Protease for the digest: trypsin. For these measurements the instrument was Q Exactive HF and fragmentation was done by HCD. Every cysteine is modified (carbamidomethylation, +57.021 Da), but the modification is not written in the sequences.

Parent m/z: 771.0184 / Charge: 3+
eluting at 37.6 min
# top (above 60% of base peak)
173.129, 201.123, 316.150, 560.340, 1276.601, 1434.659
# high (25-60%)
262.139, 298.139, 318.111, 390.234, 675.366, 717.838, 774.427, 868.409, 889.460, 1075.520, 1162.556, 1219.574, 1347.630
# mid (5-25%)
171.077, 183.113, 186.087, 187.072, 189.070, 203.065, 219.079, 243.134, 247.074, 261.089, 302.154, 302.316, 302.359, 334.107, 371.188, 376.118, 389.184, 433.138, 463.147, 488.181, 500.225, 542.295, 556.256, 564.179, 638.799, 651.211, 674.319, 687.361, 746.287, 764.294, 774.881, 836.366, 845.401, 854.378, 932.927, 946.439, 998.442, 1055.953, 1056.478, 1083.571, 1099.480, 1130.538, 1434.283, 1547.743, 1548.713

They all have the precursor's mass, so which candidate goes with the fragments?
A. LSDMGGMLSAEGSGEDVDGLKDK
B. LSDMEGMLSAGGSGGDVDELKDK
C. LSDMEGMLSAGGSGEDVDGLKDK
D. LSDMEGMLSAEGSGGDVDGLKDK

LSDMEGMLSAGGSGEDVDGLKDK, labeled C. The b and y ions that match come to 15 for A, 20 for B, 24 for C and 21 for D.

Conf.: very strong, 99%
Fragment matches: {"262.139": "y_2", "390.234": "y_3", "560.340": "y_5", "675.366": "y_6", "774.427": "y_7", "889.460": "y_8", "1075.520": "y_10", "1162.556": "y_11", "1219.574": "y_12", "1276.601": "y_13", "638.799": "y_13 2+", "1347.630": "y_14", "674.319": "y_14 2+", "1434.659": "y_15", "717.838": "y_15 2+", "1547.743": "y_16", "868.409": "y_18 2+", "932.927": "y_19 2+", "998.442": "y_20 2+", "1055.953": "y_21 2+", "1099.480": "y_22 2+", "201.123": "b_2", "316.150": "b_3", "764.294": "b_7", "183.113": "b_2-H2O", "298.139": "b_3-H2O", "746.287": "b_7-H2O", "173.129": "a_2", "186.087": "AGG internal", "187.072": "EG internal", "189.070": "GM internal", "203.065": "SD internal", "219.079": "DM-CO internal", "247.074": "DM internal", "261.089": "ME internal", "302.154": "GML internal", "318.111": "MEG internal", "334.107": "SDM internal", "376.118": "DME internal", "389.184": "GMLS internal", "433.138": "DMEG internal", "463.147": "SDME internal"}